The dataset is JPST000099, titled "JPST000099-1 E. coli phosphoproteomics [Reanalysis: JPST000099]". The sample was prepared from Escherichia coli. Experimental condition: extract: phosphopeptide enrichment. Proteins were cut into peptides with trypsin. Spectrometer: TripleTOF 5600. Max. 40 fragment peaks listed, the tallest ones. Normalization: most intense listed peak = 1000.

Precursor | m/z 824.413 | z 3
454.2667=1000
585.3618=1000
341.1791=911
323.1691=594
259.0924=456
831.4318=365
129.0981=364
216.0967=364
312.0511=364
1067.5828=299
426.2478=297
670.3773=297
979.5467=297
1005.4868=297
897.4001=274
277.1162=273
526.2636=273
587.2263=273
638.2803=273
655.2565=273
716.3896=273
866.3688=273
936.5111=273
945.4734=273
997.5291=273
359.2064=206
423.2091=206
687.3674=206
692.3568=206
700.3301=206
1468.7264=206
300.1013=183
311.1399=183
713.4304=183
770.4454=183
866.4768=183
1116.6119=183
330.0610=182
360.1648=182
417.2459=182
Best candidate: [Carbamidomethyl]-VTTIIQGGTSSVTALTGSTEESQF (low, 40%); or none of these (low, 60%)
Precursor neutral mass: 2470.217 Da
Identified fragments: 454.2667 b4-H2O; 585.3618 b5; 341.1791 b3-H2O; 216.0967 int(GGT); 277.1162 y2-NH3; 866.3688 y8-H2O; 997.5291 b10-H2O; 713.4304 b6; 770.4454 b7